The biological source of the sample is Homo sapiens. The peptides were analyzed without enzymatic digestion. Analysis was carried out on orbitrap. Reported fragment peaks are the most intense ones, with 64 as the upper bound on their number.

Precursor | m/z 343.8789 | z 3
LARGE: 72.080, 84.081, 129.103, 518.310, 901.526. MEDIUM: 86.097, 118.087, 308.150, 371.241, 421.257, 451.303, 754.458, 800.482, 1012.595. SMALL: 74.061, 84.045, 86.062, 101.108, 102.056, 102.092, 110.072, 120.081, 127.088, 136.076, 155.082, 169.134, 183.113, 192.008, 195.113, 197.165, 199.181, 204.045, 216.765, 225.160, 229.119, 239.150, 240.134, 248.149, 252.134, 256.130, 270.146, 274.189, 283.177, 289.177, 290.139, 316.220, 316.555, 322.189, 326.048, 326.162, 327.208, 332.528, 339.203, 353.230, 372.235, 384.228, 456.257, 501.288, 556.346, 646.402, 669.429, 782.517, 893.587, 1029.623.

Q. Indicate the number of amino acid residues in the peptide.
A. It contains 9 residues.

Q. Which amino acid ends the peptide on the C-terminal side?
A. That is phenylalanine (F).

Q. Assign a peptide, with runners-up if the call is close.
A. KTGPKPVRF (very high)

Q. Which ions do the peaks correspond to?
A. [(72.080, "V immonium"), (74.061, "T immonium"), (84.081, "K-NH3 immonium"), (101.108, "a1"), (120.081, "F immonium"), (248.149, "b5-NH3++"), (256.130, "internal TGP"), (270.146, "b3-NH3"), (283.177, "internal GPK"), (322.189, "y2"), (353.230, "internal PVR"), (372.235, "y6++"), (384.228, "b4"), (421.257, "y3"), (501.288, "y4-NH3"), (518.310, "y4"), (646.402, "y5"), (800.482, "y7"), (901.526, "y8"), (1029.623, "parent")]

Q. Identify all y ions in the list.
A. y2, y3, y4, y5, y6, y7 and y8.

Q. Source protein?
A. BTB/POZ domain-containing protein KCTD18 (KCTD18, Q6PI47), residues 270 to 278.

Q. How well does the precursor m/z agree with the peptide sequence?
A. Theoretical m/z 343.8783; mass error +1.7 ppm.

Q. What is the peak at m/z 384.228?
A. It is b4 at m/z 384.228: the first 4 residues (KTGP), charge 1+.